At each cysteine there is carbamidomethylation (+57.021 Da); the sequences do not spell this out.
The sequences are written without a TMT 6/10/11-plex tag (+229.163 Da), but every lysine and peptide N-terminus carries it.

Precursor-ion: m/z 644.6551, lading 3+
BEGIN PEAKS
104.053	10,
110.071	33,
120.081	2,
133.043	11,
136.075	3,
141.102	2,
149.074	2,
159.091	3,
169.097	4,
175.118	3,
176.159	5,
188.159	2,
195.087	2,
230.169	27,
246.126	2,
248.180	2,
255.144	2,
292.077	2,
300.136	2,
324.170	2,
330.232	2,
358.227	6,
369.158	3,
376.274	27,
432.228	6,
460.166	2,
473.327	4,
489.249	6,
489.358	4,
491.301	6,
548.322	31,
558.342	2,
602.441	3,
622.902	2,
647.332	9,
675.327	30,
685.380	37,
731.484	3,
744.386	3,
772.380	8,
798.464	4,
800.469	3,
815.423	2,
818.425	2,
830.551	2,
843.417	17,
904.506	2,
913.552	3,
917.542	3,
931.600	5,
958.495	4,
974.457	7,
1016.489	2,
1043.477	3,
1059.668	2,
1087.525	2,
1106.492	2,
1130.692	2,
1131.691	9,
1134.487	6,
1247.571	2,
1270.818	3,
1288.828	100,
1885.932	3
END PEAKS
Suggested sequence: SDGWPAMCIHGDK - 99%
Elemental formula: C78[13C]8H132N20[15N]2O24S2; Calculated monoisotopic mass: 1930.9435 Da; Precursor mass error: -0.0 ppm; Share of listed intensity explained: 61%; Backbone bonds with an ion: 11 of 12; Species: Nematostella vectensis; Stretches of unproven order: S1-D2
Peak assignments:
376.27  y1
491.30  y2
548.32  y3
685.38  y4
798.46  y5
958.50  y6
432.23  b2
489.25  b3
675.33  b4
772.38  b5
843.42  b6
974.46  b7
1134.49  b8
1247.57  b9
647.33  a4
744.39  a5
815.42  a6
1106.49  a8
141.10  int PA-28
169.10  int PA
195.09  int HG
292.08  int MC
300.14  int PAM
460.17  int PAMC
104.05  imm M
110.07  imm H
133.04  imm C(cam)
159.09  imm W
230.17  whole tag

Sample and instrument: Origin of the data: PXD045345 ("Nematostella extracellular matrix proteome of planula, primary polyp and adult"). Sample from Nematostella vectensis. Recorded for this sample: material: decellularized mesoglea (extracellular matrix). Digestion: trypsin. The experiment used Q Exactive as its mass spectrometer.